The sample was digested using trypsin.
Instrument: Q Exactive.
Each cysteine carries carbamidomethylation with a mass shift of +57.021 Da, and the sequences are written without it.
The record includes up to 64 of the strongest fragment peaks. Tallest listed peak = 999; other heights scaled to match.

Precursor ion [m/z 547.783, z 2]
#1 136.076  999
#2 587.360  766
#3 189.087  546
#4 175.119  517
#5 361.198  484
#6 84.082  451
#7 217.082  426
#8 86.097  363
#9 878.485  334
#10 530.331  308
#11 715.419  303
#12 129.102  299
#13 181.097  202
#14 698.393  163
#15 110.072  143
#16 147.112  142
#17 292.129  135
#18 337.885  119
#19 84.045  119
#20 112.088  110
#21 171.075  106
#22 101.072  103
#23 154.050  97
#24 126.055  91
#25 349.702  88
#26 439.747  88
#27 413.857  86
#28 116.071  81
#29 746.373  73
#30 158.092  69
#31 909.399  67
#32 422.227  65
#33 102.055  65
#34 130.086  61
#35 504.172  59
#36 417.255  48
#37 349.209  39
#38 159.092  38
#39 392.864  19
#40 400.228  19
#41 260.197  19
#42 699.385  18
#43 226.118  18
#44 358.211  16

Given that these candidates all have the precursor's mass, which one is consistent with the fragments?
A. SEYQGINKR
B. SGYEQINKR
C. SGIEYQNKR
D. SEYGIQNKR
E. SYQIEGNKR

A: SEYQGINKR. Matched b and y ions stand at 9 for A, 3 for B, 2 for C, 7 for D and 2 for E.

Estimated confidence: high
Assigned peaks:
  84.045 imm E-H2O
  84.082 imm K-NH3
  86.097 imm L/I
  101.072 imm Q
  102.055 imm E
  112.088 imm R-NH3
  136.076 imm Y
  158.092 y1-NH3
  175.119 y1
  189.087 a2
  217.082 b2
  292.129 internal-YQ
  349.702 y6-NH3^2
  358.211 y6^2
  400.228 y3-NH3
  417.255 y3
  439.747 y7^2
  530.331 y4
  587.360 y5
  698.393 y6-NH3
  715.419 y6
  878.485 y7